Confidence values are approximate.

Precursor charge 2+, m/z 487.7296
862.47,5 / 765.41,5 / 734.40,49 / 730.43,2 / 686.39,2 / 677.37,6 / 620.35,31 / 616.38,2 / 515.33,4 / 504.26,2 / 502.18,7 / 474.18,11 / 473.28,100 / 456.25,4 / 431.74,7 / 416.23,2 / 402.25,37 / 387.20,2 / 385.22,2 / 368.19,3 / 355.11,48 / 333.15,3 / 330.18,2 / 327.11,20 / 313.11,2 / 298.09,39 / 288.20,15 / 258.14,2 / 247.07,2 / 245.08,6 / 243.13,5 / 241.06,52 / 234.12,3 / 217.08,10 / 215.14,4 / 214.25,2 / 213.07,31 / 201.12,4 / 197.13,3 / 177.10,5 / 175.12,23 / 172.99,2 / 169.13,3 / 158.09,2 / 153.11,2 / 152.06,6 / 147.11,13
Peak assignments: 473.28: y4, 241.06: b2, 734.40: y7, 355.11: b4, 298.09: b3, 402.25: y3, 620.35: y5, 213.07: a2, 175.12: y1, 327.11: a4, 288.20: y2, 474.18: a5, 502.18: b5, 677.37: y6, 456.25: y4-NH3, 333.15: int(FAN), 385.22: y3-NH3, 416.23: y8++, 158.09: y1-NH3
ID: C(+39.99)PGGFANIR
Assignment confidence: strong
Explained intensity: 81% | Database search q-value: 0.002 | Species: Caenorhabditis elegans | Precursor neutral mass: 973.445 Da | Residues the ladder does not order: none

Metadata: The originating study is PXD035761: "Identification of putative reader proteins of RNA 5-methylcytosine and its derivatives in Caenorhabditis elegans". Sample: Caenorhabditis elegans. The sample: material: whole worm lysate, RNA bait pulldown; time: gravid adult; medium: NGM plates with E. coli HB101. The enzyme used for digestion was trypsin. Tandem mass spectra were obtained on Q Exactive. The peak lists were processed by MaxQuant, which moves fragments of known charge to their 1+ m/z.